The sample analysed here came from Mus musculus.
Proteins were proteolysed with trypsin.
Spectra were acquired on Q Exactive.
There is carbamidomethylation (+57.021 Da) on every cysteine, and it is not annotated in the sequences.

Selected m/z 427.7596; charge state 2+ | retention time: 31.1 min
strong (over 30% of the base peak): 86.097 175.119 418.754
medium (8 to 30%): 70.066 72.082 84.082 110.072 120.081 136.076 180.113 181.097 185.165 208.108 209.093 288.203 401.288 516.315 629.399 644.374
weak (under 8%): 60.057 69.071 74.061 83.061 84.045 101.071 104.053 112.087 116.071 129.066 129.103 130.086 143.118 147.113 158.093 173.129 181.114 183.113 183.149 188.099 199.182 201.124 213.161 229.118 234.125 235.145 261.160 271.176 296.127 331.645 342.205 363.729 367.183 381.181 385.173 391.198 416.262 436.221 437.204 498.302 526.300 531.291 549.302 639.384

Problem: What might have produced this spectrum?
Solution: QPLDLIR (prob. 0.99)

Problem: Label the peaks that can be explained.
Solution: 70.066 [imm P]; 84.045 [imm Q-NH3]; 86.097 [imm L/I]; 101.071 [a1]; 112.087 [imm R-NH3]; 158.093 [y1-NH3]; 175.119 [y1]; 201.124 [LD-CO internal]; 208.108 [b2-H2O]; 209.093 [b2-NH3]; 229.118 [LD internal]; 271.176 [y2-NH3]; 288.203 [y2]; 342.205 [LDL internal]; 363.729 [y6++]; 401.288 [y3]; 418.754 [prec-H2O++]; 436.221 [b4-H2O]; 437.204 [b4-NH3]; 498.302 [y4-H2O]; 516.315 [y4]; 549.302 [b5-H2O]; 629.399 [y5]

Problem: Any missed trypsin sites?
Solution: It has none.

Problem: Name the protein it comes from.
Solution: Anoctamin-6 (Ano6, Q6P9J9), residues 283 to 289 (shared; other genes: 2).